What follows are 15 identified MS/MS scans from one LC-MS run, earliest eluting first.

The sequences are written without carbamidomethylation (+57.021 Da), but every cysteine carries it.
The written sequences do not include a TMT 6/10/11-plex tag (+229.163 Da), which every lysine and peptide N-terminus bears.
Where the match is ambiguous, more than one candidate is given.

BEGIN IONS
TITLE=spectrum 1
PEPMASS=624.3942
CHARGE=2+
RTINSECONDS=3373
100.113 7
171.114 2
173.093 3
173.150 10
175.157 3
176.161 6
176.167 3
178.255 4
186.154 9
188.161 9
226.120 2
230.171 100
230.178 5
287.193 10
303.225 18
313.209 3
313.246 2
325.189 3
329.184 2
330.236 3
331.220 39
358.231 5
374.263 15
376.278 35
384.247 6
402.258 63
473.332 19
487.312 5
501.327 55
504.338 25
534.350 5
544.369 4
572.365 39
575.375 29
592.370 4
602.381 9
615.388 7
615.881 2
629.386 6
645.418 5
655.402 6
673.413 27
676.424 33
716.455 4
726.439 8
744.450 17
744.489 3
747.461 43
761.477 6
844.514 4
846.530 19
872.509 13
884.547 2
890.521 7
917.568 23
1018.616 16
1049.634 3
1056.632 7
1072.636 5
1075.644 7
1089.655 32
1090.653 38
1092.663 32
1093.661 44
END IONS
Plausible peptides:
  TAVATAQK, 0.99
Peaks accounted for:
171.114: int. AV
173.093: int. AT
230.171: tag ion
303.225: a1
331.220: b1
374.263: a2
376.278: y1
384.247: b2-18
402.258: b2
473.332: a3
487.312: y2-17
501.327: b3
504.338: y2
544.369: a4
572.365: b4
575.375: y3
615.388: precursor-18^2
615.881: precursor-17^2
645.418: a5
655.402: b5-18
673.413: b5
676.424: y4
716.455: a6
726.439: b6-18
744.450: b6
747.461: y5
844.514: a7
846.530: y6
872.509: b7
917.568: y7

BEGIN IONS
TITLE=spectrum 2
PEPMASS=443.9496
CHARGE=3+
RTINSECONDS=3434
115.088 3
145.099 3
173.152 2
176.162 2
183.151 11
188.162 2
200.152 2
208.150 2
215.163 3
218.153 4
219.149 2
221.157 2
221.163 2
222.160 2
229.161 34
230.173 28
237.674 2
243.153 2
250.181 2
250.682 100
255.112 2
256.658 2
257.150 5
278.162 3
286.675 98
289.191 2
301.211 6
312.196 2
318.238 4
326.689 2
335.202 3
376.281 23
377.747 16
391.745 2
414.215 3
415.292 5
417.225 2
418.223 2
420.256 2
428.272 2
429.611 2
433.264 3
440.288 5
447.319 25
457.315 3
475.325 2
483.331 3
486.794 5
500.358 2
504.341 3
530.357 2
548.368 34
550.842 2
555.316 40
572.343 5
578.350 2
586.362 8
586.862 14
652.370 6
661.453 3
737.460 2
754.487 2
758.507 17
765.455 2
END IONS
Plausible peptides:
  ARDPITAK, 0.99
Peaks accounted for:
229.161: b2^2
230.173: tag ion
278.162: b3-17^2
286.675: b3^2
301.211: b1
312.196: int. PIT
326.689: b4-17^2
335.202: b4^2
376.281: y1
391.745: b5^2
433.264: b6-18^2
440.288: b2-17
447.319: y2
457.315: b2
530.357: y3-18
548.368: y3
555.316: b3-17
572.343: b3
652.370: b4-17
661.453: y4
758.507: y5
765.455: b5-17

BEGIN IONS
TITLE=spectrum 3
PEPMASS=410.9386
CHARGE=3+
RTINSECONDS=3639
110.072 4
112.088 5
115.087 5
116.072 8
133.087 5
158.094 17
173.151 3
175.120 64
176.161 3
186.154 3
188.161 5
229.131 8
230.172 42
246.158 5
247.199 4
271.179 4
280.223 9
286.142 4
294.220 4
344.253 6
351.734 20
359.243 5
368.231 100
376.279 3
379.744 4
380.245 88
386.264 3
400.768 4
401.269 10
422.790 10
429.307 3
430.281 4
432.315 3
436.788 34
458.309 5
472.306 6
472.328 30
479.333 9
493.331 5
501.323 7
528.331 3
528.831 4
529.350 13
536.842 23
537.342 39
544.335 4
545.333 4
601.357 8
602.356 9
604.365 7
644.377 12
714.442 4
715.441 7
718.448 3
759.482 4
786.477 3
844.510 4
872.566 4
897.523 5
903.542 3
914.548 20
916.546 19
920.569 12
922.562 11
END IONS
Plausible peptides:
  KGDLIAR, 0.95
Peaks accounted for:
112.088: Imm-R-17
158.094: y1-17
175.120: y1
229.131: y2-17
230.172: tag ion
246.158: y2
286.142: int. GDL
294.220: b1^2
359.243: y3
380.245: b3^2
436.788: b4^2
472.328: y4
493.331: b5^2
644.377: y6
759.482: b3
872.566: b4

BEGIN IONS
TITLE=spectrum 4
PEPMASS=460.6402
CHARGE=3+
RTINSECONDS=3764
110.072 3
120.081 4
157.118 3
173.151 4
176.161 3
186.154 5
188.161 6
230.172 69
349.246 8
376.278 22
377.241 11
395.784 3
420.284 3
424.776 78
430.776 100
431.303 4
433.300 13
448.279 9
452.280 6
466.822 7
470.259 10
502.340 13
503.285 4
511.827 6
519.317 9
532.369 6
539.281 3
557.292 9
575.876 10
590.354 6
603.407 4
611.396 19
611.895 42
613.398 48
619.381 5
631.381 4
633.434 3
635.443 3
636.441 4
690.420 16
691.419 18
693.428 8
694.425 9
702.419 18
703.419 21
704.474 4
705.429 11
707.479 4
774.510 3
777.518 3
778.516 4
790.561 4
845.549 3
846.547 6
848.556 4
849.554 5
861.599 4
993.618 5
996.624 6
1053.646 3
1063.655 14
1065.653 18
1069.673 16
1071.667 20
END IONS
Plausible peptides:
  FAAAGKK, 0.90
Peaks accounted for:
120.081: Imm-F
230.172: tag ion
349.246: a1
376.278: y1
377.241: b1
395.784: y3^2
420.284: a2
431.303: y4^2
448.279: b2
466.822: y5^2
502.340: y6^2
519.317: b3
590.354: b4
790.561: y3
861.599: y4

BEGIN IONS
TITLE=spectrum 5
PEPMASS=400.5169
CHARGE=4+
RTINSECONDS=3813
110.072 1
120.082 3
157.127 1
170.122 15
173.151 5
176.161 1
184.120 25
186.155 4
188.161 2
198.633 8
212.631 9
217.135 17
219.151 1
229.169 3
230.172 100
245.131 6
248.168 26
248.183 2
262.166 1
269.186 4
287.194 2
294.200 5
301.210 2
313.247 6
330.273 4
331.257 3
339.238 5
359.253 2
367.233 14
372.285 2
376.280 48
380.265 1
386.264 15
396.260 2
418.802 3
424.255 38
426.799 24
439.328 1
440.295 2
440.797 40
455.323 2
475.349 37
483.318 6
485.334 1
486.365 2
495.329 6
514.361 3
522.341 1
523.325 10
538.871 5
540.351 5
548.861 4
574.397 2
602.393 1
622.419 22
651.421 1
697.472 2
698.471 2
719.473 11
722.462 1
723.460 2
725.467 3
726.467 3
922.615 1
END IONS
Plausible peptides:
  HGVKPFVK, 0.99
Peaks accounted for:
110.072: Imm-H
120.082: Imm-F
184.120: b1^2
212.631: b2^2
217.135: int. PF-28
230.172: tag ion
245.131: int. PF
262.166: b3^2
294.200: b4^3
339.238: a1
359.253: y1-17
367.233: b1
376.280: y1
396.260: precursor-17^4
424.255: b2
440.797: b4^2
455.323: int. KP
475.349: y2
495.329: a3
514.361: int. GVK
523.325: b3
538.871: y5^2
602.393: int. KPF
622.419: y3
719.473: y4

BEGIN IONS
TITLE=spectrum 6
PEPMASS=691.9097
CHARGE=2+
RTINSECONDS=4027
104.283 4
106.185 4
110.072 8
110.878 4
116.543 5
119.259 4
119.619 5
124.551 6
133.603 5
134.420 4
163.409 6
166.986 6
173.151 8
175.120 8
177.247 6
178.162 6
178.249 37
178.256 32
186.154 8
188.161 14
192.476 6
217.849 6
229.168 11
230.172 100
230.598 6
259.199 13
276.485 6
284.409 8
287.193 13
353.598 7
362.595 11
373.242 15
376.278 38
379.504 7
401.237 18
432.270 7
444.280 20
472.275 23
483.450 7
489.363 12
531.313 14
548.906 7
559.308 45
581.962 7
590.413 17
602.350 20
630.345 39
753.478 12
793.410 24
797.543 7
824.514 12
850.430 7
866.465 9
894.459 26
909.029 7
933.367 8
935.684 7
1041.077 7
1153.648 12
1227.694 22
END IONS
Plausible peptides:
  GNASAYTIK, 0.99
Peaks accounted for:
230.172: tag ion
259.199: a1
287.193: b1
373.242: a2
376.278: y1
401.237: b2
444.280: a3
472.275: b3
489.363: y2
531.313: a4
559.308: b4
590.413: y3
602.350: a5
630.345: b5
753.478: y4
793.410: b6
824.514: y5
866.465: a7
894.459: b7

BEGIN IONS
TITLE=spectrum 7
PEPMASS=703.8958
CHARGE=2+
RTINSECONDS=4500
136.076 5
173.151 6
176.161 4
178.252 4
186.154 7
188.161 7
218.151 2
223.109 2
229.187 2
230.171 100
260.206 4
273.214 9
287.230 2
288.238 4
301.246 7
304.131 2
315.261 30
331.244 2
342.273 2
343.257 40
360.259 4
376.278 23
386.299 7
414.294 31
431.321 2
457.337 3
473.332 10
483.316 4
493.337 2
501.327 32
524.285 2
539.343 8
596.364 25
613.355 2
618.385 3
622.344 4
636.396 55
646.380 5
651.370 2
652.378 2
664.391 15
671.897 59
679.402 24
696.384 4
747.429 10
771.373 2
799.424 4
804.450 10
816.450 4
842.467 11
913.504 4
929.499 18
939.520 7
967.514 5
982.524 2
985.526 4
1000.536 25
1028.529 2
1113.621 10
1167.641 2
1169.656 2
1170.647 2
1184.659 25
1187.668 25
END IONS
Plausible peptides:
  LASYM(ox)GYK, 0.99
Peaks accounted for:
136.076: Imm-Y
230.171: tag ion
315.261: a1
343.257: b1
376.278: y1
386.299: a2
414.294: b2
473.332: a3
483.316: b3-18
501.327: b3
539.343: y2
596.364: y3
636.396: a4
646.380: b4-18
664.391: b4
671.897: precursor-64^2
679.402: y4-64
747.429: b5-64
804.450: b6-64
842.467: y5-64
929.499: y6-64
967.514: b7-64
1000.536: y7-64

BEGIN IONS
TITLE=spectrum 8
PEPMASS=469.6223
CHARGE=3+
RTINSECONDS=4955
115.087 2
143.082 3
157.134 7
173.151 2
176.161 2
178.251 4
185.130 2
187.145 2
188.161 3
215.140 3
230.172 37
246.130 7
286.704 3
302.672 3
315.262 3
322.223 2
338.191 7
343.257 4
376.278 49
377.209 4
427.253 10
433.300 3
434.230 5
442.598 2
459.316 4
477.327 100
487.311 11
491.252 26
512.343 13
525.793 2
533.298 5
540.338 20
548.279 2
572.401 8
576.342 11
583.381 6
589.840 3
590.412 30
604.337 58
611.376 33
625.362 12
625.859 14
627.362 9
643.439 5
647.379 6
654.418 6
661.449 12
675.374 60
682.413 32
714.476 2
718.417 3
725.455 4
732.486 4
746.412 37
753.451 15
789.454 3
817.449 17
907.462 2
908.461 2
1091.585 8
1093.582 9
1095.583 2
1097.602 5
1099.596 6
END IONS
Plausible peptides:
  M(ox)GGLAAALTK, 0.99
Peaks accounted for:
115.087: int. AA-28
143.082: int. AA
157.134: int. LA-28
185.130: int. LA
187.145: int. LT-28
215.140: int. LT
230.172: tag ion
286.704: y3-18^2
322.223: y4-18^2
376.278: y1
377.209: b1
427.253: b3-64
434.230: b2
459.316: y2-18
477.327: y2
491.252: b3
540.338: b4-64
572.401: y3-18
576.342: a4
590.412: y3
604.337: b4
611.376: b5-64
643.439: y4-18
647.379: a5
661.449: y4
675.374: b5
682.413: b6-64
714.476: y5-18
718.417: a6
732.486: y5
746.412: b6
753.451: b7-64
789.454: a7
817.449: b7

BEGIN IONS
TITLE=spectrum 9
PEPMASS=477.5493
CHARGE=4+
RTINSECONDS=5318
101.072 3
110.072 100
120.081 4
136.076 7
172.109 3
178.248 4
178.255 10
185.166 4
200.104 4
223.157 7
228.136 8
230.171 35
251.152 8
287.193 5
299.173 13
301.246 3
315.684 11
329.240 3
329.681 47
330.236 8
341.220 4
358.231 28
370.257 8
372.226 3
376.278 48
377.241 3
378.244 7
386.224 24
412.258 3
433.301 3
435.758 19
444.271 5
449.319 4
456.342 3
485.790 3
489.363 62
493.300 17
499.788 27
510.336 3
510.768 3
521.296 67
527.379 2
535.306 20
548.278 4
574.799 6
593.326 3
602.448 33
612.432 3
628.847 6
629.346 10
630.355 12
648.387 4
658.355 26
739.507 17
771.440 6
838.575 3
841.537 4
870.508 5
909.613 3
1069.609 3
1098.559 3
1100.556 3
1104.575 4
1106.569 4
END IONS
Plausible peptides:
  GAYHLVQAVHLLK, 0.99
Peaks accounted for:
101.072: Imm-Q
110.072: Imm-H
136.076: Imm-Y
172.109: int. QA-28
200.104: int. QA
223.157: int. HL-28
228.136: int. VQ
230.171: tag ion
251.152: int. HL
287.193: b1
299.173: int. VQA
329.681: b4^2
330.236: a2
341.220: int. LVQ
358.231: b2
370.257: y4^2
376.278: y1
386.224: b5^2
412.258: int. LVQA
435.758: b6^2
489.363: y2
493.300: a3
499.788: b7^2
521.296: b3
535.306: b8^2
602.448: y3
658.355: b4
739.507: y4
771.440: b5
838.575: y5
870.508: b6
909.613: y6
1069.609: b8

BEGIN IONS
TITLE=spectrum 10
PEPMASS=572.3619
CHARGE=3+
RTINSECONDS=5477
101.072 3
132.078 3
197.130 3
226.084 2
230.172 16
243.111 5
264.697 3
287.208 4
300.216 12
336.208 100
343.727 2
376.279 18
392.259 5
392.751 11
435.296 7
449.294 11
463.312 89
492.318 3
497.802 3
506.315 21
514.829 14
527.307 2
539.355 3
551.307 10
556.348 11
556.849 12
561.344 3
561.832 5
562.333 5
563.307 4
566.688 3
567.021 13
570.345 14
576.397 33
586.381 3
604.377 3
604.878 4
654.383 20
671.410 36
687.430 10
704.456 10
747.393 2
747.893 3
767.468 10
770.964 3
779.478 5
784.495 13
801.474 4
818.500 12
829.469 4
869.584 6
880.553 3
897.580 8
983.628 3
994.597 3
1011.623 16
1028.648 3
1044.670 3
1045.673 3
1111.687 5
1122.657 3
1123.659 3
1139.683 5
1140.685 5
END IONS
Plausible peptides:
  RGLDILNQISK, 0.99
Peaks accounted for:
101.072: Imm-Q
230.172: tag ion
243.111: int. NQ
336.208: b4^2
343.727: y4-18^2
376.279: y1
392.751: b5^2
449.294: b6^2
463.312: y2
497.802: b7-17^2
506.315: b7^2
539.355: b3-17
561.344: b8-18^2
561.832: b8-17^2
562.333: b8-17^2 M+1
566.688: precursor-17^3
570.345: b8^2
576.397: y3
654.383: b4-17
671.410: b4
687.430: y4-17
704.456: y4
767.468: b5-17
784.495: b5
801.474: y5-17
818.500: y5
869.584: a6
880.553: b6-17
897.580: b6
983.628: a7
994.597: b7-17
1011.623: b7
1044.670: y7
1045.673: y7 M+1
1111.687: a8
1122.657: b8-17
1123.659: b8-17 M+1
1139.683: b8
1140.685: b8 M+1

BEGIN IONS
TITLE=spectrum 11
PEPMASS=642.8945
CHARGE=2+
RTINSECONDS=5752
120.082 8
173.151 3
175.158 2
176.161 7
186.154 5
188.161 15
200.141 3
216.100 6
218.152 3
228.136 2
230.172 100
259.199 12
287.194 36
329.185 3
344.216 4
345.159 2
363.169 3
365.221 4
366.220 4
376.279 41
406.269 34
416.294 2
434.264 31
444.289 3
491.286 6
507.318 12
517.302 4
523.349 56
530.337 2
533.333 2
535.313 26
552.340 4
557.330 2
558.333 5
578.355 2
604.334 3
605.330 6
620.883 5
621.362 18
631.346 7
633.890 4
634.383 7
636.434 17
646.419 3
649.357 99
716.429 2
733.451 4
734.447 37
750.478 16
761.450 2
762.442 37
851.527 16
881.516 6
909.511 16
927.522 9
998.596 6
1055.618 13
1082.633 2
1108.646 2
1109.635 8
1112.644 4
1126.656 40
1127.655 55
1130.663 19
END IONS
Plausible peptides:
  GFTNIFK, 0.99
Peaks accounted for:
120.082: Imm-F
200.141: int. NI-28
216.100: int. TN
228.136: int. NI
230.172: tag ion
259.199: a1
287.194: b1
329.185: int. TNI
345.159: int. FTN-18
363.169: int. FTN
376.279: y1
406.269: a2
434.264: b2
491.286: y6-17^2
507.318: a3
517.302: b3-18
523.349: y2
535.313: b3
621.362: a4
631.346: b4-18
633.890: precursor-18^2
634.383: precursor-17^2
636.434: y3
649.357: b4
733.451: y4-17
734.447: a5
750.478: y4
762.442: b5
851.527: y5
881.516: a6
909.511: b6
998.596: y6

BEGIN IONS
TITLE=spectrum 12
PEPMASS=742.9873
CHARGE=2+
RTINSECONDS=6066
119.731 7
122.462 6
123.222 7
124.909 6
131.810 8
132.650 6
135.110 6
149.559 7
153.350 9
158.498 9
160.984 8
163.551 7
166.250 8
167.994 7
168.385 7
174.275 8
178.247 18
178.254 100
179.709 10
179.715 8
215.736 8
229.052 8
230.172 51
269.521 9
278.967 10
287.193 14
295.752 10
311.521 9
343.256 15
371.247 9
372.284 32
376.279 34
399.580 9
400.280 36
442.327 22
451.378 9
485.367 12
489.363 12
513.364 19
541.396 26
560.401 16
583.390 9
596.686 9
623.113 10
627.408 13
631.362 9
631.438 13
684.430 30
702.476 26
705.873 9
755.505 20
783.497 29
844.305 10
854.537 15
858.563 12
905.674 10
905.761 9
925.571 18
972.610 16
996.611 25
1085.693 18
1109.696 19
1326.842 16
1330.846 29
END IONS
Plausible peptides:
  GIINGVAAALK, 0.99
Peaks accounted for:
230.172: tag ion
287.193: b1
372.284: a2
376.279: y1
400.280: b2
485.367: a3
489.363: y2
513.364: b3
560.401: y3
627.408: b4
631.438: y4
684.430: b5
702.476: y5
755.505: a6
783.497: b6
854.537: b7
858.563: y7
925.571: b8
972.610: y8
996.611: b9
1085.693: y9
1109.696: b10

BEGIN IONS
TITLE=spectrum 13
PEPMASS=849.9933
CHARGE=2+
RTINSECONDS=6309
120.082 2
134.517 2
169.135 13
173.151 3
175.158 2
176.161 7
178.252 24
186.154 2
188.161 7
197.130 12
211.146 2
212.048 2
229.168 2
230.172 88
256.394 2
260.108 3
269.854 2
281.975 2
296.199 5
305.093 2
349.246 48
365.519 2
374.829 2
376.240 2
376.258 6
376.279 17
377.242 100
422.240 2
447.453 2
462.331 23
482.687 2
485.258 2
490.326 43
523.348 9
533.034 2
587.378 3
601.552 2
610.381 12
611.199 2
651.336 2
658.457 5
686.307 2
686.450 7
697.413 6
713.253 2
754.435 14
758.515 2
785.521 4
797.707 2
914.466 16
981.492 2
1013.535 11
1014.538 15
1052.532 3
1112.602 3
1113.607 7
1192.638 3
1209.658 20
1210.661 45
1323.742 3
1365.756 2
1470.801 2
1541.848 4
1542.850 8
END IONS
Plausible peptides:
  FIPVVCGSSFK, 0.99
Peaks accounted for:
120.082: Imm-F
169.135: int. PV-28
197.130: int. PV
211.146: int. IP
230.172: tag ion
260.108: int. VC
296.199: int. PVV
305.093: int. CGS
349.246: a1
376.279: y1
377.242: b1
462.331: a2
490.326: b2
523.348: y2
587.378: b3
610.381: y3
658.457: a4
686.450: b4
697.413: y4
754.435: y5
785.521: b5
914.466: y6
1013.535: y7
1112.602: y8
1192.638: y9-17
1209.658: y9

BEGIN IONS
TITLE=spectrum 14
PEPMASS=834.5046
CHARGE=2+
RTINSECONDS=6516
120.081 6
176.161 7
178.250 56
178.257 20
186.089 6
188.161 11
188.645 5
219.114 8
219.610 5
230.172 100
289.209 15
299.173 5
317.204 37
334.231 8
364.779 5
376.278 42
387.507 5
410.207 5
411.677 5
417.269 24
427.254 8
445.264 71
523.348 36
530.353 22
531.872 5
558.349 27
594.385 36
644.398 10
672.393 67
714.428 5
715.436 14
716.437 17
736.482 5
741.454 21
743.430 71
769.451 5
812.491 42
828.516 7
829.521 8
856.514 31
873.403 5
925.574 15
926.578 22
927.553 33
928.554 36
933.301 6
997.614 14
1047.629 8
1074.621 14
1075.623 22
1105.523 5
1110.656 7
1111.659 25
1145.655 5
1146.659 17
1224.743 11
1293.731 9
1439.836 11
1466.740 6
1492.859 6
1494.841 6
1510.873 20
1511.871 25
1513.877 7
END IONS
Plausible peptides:
  SQINAIAFAFK, 0.99
Peaks accounted for:
120.081: Imm-F
186.089: int. NA
219.114: int. AF
230.172: tag ion
289.209: a1
299.173: int. INA
317.204: b1
376.278: y1
417.269: a2
427.254: b2-18
445.264: b2
523.348: y2
530.353: a3
558.349: b3
594.385: y3
644.398: a4
672.393: b4
715.436: a5
741.454: y4
743.430: b5
812.491: y5
828.516: a6
856.514: b6
925.574: y6
927.553: b7
928.554: b7 M+1
1074.621: b8
1110.656: y8
1145.655: b9

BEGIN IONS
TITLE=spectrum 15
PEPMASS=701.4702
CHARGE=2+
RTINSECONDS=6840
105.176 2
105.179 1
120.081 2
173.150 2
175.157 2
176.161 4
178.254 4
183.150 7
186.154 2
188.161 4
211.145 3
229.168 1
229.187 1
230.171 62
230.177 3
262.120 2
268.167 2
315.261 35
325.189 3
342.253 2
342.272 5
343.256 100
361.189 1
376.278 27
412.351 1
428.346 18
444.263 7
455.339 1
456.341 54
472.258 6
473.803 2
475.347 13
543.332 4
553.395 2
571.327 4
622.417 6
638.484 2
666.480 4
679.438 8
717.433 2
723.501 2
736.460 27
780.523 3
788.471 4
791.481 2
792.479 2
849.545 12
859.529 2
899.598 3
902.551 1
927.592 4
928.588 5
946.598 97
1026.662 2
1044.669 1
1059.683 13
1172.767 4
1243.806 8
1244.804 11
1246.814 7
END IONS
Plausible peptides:
  LIPLGGFVK, 0.99
Peaks accounted for:
120.081: Imm-F
183.150: int. IP-28
211.145: int. IP
230.171: tag ion
262.120: int. GGF
268.167: int. PLG
315.261: a1
325.189: int. PLGG
343.256: b1
361.189: int. GGFV
376.278: y1
428.346: a2
456.341: b2
472.258: int. PLGGF
473.803: y7^2
475.347: y2
553.395: b3
571.327: int. PLGGFV
622.417: y3
638.484: a4
666.480: b4
679.438: y4
723.501: b5
736.460: y5
780.523: b6
849.545: y6
899.598: a7
927.592: b7
928.588: b7 M+1
946.598: y7
1026.662: b8
1059.683: y8

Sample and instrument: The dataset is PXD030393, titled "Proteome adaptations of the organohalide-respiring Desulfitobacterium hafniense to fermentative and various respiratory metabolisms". Species: Desulfitobacterium hafniense DCB-2. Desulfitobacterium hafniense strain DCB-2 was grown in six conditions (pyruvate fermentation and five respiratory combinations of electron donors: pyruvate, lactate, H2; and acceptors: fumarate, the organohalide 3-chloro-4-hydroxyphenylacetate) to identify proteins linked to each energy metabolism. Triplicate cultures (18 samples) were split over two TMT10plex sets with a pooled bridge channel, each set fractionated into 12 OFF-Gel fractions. The sample: strain: DCB-2; material: cells; extract: OFF-Gel peptide fraction; fraction: 12. Protein digestion was performed with trypsin. Precursors were fragmented using HCD; instrument: Orbitrap Fusion Lumos.